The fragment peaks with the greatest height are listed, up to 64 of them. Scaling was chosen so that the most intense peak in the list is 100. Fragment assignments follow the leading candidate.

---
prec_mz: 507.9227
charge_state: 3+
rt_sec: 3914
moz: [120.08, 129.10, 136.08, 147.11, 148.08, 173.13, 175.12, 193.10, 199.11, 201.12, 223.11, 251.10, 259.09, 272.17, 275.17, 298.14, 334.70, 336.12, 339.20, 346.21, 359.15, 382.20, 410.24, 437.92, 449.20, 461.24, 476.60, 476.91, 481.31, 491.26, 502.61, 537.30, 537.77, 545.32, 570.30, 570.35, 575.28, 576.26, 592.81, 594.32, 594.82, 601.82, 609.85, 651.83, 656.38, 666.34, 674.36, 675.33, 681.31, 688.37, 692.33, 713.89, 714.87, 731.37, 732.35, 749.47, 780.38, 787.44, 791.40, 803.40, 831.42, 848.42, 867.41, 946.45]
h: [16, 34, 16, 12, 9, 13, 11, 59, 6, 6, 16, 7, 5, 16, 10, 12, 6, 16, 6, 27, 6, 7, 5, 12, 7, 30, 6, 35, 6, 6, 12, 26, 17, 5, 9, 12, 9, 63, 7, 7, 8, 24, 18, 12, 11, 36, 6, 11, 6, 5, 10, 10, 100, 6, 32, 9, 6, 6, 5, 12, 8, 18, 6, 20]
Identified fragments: y1-H2O+ = 129.10 | Y immonium = 136.08 | y1+ = 147.11 | a1+ = 193.10 | y2-NH3+ = 201.12 | y3+ = 275.17 | b2+ = 336.12 | y4+ = 346.21 | b3+ = 449.20 | y6+ = 575.28 | b5+ = 692.33 | y8+ = 731.37 | b6+ = 791.40 | b7+ = 848.42
Plausible peptides:
  (cam)-YDIKDVGVDNAGAK (0.50)
  YD(cam)IKDVGVDNAGAK (0.20)

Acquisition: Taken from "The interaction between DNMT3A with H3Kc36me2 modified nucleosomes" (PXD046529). The sample analysed here came from Homo sapiens. DNMT3A1(1-427):H3Kc36me2 nucleosome complex cross-linked with EDC/sulfo-NHS, high-MW SDS-PAGE bands excised, trypsin digested, StageTip desalted; EASY-Spray 50 cm C18 nanoLC, Orbitrap Fusion Lumos, DDA, HCD, high/high acquisition. Conditions of this sample: material: recombinant DNMT3A1 (1-427) in complex with H3Kc36me2 nucleosomes; treatment: EDC/sulfo-NHS cross-linking; extract: gel bands above DNMT3A1 1-427, tryptic digest. The digestion used trypsin. The peptides were measured on Orbitrap Fusion Lumos.